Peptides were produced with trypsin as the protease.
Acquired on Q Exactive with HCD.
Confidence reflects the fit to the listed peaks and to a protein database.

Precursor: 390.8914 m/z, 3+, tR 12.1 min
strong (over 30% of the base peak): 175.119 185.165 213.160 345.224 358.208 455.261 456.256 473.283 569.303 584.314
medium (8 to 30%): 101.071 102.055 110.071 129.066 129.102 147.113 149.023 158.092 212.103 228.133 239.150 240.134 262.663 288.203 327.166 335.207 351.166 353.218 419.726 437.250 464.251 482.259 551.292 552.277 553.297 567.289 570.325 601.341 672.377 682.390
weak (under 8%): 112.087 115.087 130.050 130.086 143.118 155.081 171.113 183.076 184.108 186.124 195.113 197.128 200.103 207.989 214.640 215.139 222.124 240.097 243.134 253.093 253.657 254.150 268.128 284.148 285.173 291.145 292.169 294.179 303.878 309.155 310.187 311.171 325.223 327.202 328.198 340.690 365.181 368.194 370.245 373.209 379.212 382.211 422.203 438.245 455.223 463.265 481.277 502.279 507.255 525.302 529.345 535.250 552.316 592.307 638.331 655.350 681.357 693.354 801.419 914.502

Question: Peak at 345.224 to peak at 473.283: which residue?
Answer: Subtraction gives 128.059, which matches the residue mass of glutamine (Q) (128.059).

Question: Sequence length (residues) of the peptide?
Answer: It has 10 residues.

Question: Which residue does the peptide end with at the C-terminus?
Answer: That is arginine (R).

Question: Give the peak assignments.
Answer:
y1	175.119
y2	288.203
y3	345.224
y4	473.283
y5	601.341
y6	672.377
y7	801.419
y8	914.502
b3	370.245
b5	570.325
y1-NH3	158.092
y3-NH3	328.198
y4-NH3	456.256
y5-NH3	584.314
y6-NH3	655.350
b2-H2O	239.150
b2-NH3	240.134
b3-NH3	353.218
b4-H2O	481.277
b4-NH3	482.259
b5-H2O	552.316
b5-NH3	553.297
b6-NH3	681.357
b6-H2O²⁺	340.690
a1	101.071
imm. E	102.055
imm. R-NH3	112.087

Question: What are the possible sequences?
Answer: QKLEAQQGLR (confidence 99%)

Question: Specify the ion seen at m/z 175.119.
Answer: The peak at m/z 175.119 is y1: the last residue (R), charge 1+.

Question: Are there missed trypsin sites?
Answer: The count is 1, after K2.

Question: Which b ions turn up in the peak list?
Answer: b3 and b5.